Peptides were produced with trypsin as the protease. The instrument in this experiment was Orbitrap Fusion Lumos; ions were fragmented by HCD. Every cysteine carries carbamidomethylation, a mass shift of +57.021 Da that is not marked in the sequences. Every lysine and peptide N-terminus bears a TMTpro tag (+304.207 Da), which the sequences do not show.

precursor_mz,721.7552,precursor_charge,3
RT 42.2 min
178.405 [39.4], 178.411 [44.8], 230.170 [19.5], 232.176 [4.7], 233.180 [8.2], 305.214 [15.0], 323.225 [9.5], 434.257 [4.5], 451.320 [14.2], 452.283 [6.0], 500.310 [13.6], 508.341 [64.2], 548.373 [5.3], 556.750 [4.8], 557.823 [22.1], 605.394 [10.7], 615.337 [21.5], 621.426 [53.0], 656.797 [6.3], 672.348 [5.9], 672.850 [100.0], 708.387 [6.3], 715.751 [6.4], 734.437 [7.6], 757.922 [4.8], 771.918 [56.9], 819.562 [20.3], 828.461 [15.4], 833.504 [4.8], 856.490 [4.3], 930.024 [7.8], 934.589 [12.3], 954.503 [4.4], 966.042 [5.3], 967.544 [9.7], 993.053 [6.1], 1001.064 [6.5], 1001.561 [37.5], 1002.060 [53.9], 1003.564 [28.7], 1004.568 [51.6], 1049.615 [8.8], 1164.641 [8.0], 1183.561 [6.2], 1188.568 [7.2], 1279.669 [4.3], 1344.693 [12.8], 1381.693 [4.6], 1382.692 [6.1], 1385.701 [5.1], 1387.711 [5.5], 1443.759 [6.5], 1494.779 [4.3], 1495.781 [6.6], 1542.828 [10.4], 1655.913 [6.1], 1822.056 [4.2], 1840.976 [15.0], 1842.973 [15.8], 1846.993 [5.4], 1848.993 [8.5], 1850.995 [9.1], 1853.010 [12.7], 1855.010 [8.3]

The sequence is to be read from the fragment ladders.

Charge 3+ and m/z 721.7552 put the neutral mass of the precursor at 2162.244 Da.

For the y series, read from the C-terminus and start from water plus a proton (19.018):
y1 451.320: +432.302 = K(+304.21)
y2 508.341: +57.021 = G
y3 621.426: +113.085 = L/I
y5 819.562: +198.136 = a gap consistent with V + V
y6 934.589: +115.027 = D
y7 1049.615: +115.026 = D
y8 1164.641: +115.026 = D
y9 1279.669: +115.028 = D
Last y -> MH+ (whole peptide): 883.58 = a gap that fits F + K(+304.21), after taking off the terminal +304.21 (order open)

Reading the b ions from the N-terminus, with a proton (1.007) as the start:
b1 452.283: +451.276 = F with the terminal +304.21
b ion 1344.693: +892.410 = unidentified residues
b ion 1443.759: +99.066 = V
b ion 1542.828: +99.069 = V
b ion 1655.913: +113.085 = L/I
Remainder from the last b ion to MH+ minus water: 489.33 = a gap that fits G + K(+304.21) (order open)

Between the cleavages of b 452.283 and y 1279.669, by the precursor mass: 432.31 = K(+304.21)

The match is the peptide FKDDDDVVIGK. Its calculated mass is 2162.240 Da. The masses do not tell L from I, so that choice is not read from the ladders.

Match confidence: firm
Peak annotations: [(451.320, "y1"), (508.341, "y2"), (621.426, "y3"), (819.562, "y5"), (934.589, "y6"), (1049.615, "y7"), (1164.641, "y8"), (1279.669, "y9"), (856.490, "y10^2+"), (452.283, "b1"), (500.310, "b3^2+"), (557.823, "b4^2+"), (615.337, "b5^2+"), (1344.693, "b6"), (672.850, "b6^2+"), (1443.759, "b7"), (1542.828, "b8"), (771.918, "b8^2+"), (1655.913, "b9"), (828.461, "b9^2+"), (715.751, "precursor-H2O^3+"), (305.214, "cleaved tag")]